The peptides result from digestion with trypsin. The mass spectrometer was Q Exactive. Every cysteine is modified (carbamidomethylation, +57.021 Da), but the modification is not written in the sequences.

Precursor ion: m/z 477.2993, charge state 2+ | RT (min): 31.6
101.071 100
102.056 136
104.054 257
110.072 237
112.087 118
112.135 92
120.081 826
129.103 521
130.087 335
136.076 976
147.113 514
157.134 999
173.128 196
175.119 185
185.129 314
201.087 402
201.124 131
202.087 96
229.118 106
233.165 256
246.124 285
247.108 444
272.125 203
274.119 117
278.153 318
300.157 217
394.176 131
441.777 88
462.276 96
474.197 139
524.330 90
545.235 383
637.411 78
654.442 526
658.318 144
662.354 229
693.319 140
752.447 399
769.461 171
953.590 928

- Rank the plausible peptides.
  AIDIIRPR (95%)

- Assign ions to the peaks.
  157.134 is a2+ | 953.590 is precursor+ | 654.442 is y5+ | 752.447 is y6-NH3+ | 185.129 is b2+ | 300.157 is b3+ | 175.119 is y1+ | 769.461 is y6+ | 112.087 is imm. R-NH3 | 524.330 is y4-NH3+ | 441.777 is y7++ | 637.411 is y5-NH3+

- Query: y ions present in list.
  y1, y5, y6 and y7.

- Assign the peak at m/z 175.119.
  m/z 175.119, ion y1+, the last residue (R), charge 1+.

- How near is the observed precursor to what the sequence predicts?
  By calculation the m/z is 477.2982, which means an error of +2.4 ppm.